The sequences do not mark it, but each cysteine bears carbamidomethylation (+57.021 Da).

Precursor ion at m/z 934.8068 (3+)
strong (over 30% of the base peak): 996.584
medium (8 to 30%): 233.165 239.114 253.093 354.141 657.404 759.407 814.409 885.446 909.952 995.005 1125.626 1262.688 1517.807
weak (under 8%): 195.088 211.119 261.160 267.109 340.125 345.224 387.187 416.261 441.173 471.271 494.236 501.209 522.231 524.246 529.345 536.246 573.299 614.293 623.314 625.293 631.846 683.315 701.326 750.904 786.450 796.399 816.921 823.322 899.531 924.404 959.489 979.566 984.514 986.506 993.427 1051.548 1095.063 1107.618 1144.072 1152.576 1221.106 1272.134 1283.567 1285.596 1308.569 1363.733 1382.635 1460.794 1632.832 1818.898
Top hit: IFTHDSIAVGEDGPTHEPIEQLAGLR [near certain, 99%]
PTMs: none
Matched intensity: 85%
Cleavages seen: 21 of 25
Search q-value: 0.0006
Order not shown by the fragments: I1-F2, G10-E11, G24-R26
Peaks accounted for:
| m/z | ion |
|---|---|
| 211.119 | int. TH-CO |
| 233.165 | a2 |
| 239.114 | int. TH |
| 253.093 | int. HD |
| 261.160 | b2 |
| 267.109 | int. HE |
| 340.125 | int. HDS |
| 345.224 | y3 |
| 354.141 | int. THD |
| 387.187 | int. DSIA |
| 416.261 | y4 |
| 441.173 | int. THDS |
| 501.209 | int. FTHD |
| 529.345 | y5 |
| 614.293 | b5 |
| 631.846 | y11++ |
| 657.404 | y6 |
| 683.315 | b6-H2O |
| 701.326 | b6 |
| 759.407 | y14++ |
| 786.450 | y7 |
| 796.399 | b7-H2O |
| 814.409 | b7 |
| 816.921 | y15++ |
| 885.446 | b8 |
| 899.531 | y8 |
| 909.952 | y17++ |
| 959.489 | y18++ |
| 984.514 | b9 |
| 995.005 | y19++ |
| 996.584 | y9 |
| 1051.548 | y20++ |
| 1095.063 | y21++ |
| 1107.618 | y10-H2O |
| 1125.626 | y10 |
| 1144.072 | y22-NH3++ |
| 1152.576 | y22++ |
| 1221.106 | y23++ |
| 1262.688 | y11 |
| 1285.596 | b12 |
| 1363.733 | y12 |
| 1460.794 | y13 |
| 1517.807 | y14 |
| 1632.832 | y15 |
| 1818.898 | y17 |

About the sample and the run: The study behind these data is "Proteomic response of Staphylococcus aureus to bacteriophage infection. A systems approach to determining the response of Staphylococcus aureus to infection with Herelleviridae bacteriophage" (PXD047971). Sample species: Staphylococcus aureus. Enzymatic digestion was performed using trypsin. Acquisition was done on Q Exactive HF.